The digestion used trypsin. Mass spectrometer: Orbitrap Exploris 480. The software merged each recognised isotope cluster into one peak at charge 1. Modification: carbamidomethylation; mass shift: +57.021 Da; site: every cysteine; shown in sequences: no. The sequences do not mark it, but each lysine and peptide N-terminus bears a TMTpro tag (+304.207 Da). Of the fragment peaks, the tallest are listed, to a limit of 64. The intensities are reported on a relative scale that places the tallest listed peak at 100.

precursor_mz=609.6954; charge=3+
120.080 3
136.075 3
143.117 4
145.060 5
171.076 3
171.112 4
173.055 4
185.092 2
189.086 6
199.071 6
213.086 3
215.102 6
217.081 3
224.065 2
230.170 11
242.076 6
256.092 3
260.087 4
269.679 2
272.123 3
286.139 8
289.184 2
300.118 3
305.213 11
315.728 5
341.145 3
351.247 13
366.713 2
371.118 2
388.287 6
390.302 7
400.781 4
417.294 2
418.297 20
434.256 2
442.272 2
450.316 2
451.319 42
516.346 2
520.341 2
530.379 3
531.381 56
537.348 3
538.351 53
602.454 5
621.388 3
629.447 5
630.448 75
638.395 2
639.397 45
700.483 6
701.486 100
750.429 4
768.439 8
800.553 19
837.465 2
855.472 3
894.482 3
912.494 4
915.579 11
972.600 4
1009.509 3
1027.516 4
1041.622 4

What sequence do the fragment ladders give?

Charge 3+ and m/z 609.6954 put the neutral mass of the precursor at 1826.064 Da.

Stepping through the y ions from the C-terminus, beginning from water plus a proton (19.018):
y1 451.319: +432.301 = K(+304.21)
y2 538.351: +87.032 = S
y3 639.397: +101.046 = T
y4 768.439: +129.042 = E
y5 855.472: +87.033 = S
y6 912.494: +57.022 = G
y7 1027.516: +115.022 = D
Going from the last y ion to the whole peptide (MH+): 799.56 = an unread stretch

b ladder as read from the N-terminus, with a proton (1.007) as the base:
b1 418.297: +417.290 = L/I with the terminal +304.21
b2 531.381: +113.084 = L/I
b3 630.448: +99.067 = V
b4 701.486: +71.038 = A
b5 800.553: +99.067 = V
b6 915.579: +115.026 = D
b7 972.600: +57.021 = G

Matched peptide: ILVAVDGSETSK. Calculated mass: 1826.065 Da. The ladders do not distinguish L from I.

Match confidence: very high
Annotated peaks: b4 = 701.49, b3 = 630.45, b2 = 531.38, y2 = 538.35, y3 = 639.40, y1 = 451.32, b1 = 418.30, b5 = 800.55, b6 = 915.58, cleaved tag = 305.21, internal AVD = 286.14, y4 = 768.44, a1 = 390.30, internal VD = 215.10, internal SE-H2O = 199.07, internal DGS-H2O = 242.08, internal TS = 189.09, a3 = 602.45, internal GS = 145.06, internal DG = 173.06, y6 = 912.49, internal VA-CO = 143.12, internal VA = 171.11, y4-H2O = 750.43, b8-H2O = 1041.62, y7 = 1027.52, internal DGS = 260.09, b7 = 972.60, internal TS-H2O = 171.08, internal SE = 217.08, y7-H2O = 1009.51, internal VDG = 272.12, y5 = 855.47, y6-H2O = 894.48, y3-H2O = 621.39, y2^2 = 269.68, y2-H2O = 520.34, y5-H2O = 837.47